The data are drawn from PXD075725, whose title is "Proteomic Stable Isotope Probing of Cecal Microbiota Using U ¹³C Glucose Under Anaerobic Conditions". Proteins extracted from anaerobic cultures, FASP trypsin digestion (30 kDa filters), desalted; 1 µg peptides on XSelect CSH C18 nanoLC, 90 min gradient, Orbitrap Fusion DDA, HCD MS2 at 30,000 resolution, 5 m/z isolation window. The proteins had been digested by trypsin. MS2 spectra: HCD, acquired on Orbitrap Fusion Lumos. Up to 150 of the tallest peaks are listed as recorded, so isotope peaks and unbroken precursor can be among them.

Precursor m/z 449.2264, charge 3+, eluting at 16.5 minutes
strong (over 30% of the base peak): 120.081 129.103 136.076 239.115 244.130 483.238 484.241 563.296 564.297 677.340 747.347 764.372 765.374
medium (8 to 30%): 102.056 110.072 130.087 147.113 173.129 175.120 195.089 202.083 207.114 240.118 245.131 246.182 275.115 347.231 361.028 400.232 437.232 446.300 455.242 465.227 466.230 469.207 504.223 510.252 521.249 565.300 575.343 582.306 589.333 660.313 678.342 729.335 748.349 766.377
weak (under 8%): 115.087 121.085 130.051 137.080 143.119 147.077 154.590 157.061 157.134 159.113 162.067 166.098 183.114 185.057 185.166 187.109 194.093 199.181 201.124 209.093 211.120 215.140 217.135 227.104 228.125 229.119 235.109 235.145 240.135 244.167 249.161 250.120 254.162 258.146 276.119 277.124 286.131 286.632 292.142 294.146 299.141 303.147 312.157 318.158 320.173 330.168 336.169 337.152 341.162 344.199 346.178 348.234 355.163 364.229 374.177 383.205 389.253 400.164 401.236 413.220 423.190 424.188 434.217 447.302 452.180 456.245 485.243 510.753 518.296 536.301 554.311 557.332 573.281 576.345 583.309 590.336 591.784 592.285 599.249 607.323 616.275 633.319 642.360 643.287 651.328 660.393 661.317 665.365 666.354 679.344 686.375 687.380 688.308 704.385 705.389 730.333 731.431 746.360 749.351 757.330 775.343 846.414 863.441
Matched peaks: 147.077 [y1]; 244.130 [y2]; 400.232 [y3]; 563.296 [y4]; 677.340 [y5]; 764.372 [y6]; 863.441 [y7]; 239.115 [b2]; 336.169 [b3]; 483.238 [b4]; 582.306 [b5]; 130.051 [y1-NH3]; 227.104 [y2-NH3]; 383.205 [y3-NH3]; 660.313 [y5-NH3]; 746.360 [y6-H2O]; 747.347 [y6-NH3]; 374.177 [y6-NH3^2]; 846.414 [y7-NH3]; 318.158 [b3-H2O]; 465.227 [b4-H2O]; 651.328 [b6-H2O]; 211.120 [a2]; 455.242 [a4]; 554.311 [a5]; 159.113 [int VS-CO]; 187.109 [int VS]; 202.083 [int SN]; 217.135 [int PF-CO]; 245.131 [int PF]; 254.162 [int RP]; 320.173 [int YR]; 344.199 [int PFV]; 346.178 [int TPF]; 434.217 [int NYR]; 521.249 [int SNYR]; 110.072 [imm. H]; 120.081 [imm. F]; 136.076 [imm. Y]; 121.085 [imm. F iso1]; 137.080 [imm. Y iso1]; 240.118 [b2 iso1]; 401.236 [y3 iso1]; 456.245 [a4 iso1]; 466.230 [b4-H2O iso1]; 484.241 [b4 iso1]; 485.243 [b4 iso2]; 564.297 [y4 iso1]; 565.300 [y4 iso2]; 583.309 [b5 iso1]; 661.317 [y5-NH3 iso1]; 678.342 [y5 iso1]; 679.344 [y5 iso2]; 748.349 [y6-NH3 iso1]; 749.351 [y6-NH3 iso2]; 765.374 [y6 iso1]; 766.377 [y6 iso2]
Candidates, best first:
#1 HTPFVSNYRPQ (confidence 0.99)
Mods: none | Formula: C61H88N18O17 | Calculated monoisotopic mass: 1344.6575 Da | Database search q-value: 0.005 | Measured neutral mass: 1344.657 Da